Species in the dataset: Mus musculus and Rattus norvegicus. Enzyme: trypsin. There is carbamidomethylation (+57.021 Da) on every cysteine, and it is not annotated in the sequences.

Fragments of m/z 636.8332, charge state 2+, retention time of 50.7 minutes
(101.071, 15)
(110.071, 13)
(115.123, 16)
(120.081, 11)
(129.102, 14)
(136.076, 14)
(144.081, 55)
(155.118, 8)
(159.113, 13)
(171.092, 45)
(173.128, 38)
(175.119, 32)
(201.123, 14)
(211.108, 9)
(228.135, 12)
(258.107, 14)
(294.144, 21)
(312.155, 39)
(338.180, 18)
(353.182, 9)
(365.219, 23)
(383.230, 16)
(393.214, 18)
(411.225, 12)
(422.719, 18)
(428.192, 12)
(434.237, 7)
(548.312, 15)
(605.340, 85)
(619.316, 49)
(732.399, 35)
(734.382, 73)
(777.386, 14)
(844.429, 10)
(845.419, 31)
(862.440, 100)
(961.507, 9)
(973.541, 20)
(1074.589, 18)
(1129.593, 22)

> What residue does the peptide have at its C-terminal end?
Residue: arginine (R).

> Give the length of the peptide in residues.
Length: 11 residues.

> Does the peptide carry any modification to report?
Modified: yes (cyclisation to pyroglutamate on the N-terminus).

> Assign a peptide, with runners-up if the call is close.
[Gln->pyro-Glu]-QVTVQEGPLYR
Probability: 0.99
Could also be: none

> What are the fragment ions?
y1 = 175.119; y2 = 338.180; y4 = 548.312; y5 = 605.340; y6 = 734.382; y7 = 862.440; y8 = 961.507; b2 = 211.108; b3 = 312.155; b4 = 411.225; y3-NH3 = 434.237; y7-H2O = 844.429; y7-NH3 = 845.419; y7-H2O^2 = 422.719; b3-H2O = 294.144; b4-H2O = 393.214; a4 = 383.230; int(VT-CO) = 173.128; int(VT) = 201.123; int(VQ) = 228.135; int(QE) = 258.107; immonium Q = 101.071; immonium Y = 136.076

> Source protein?
Immunoglobulin superfamily member 3 (Igsf3, Q6ZQA6, Mus musculus), residues 22 to 32; it is shared, with other genes numbering 1.

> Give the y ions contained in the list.
y1, y2, y4, y5, y6, y7 and y8.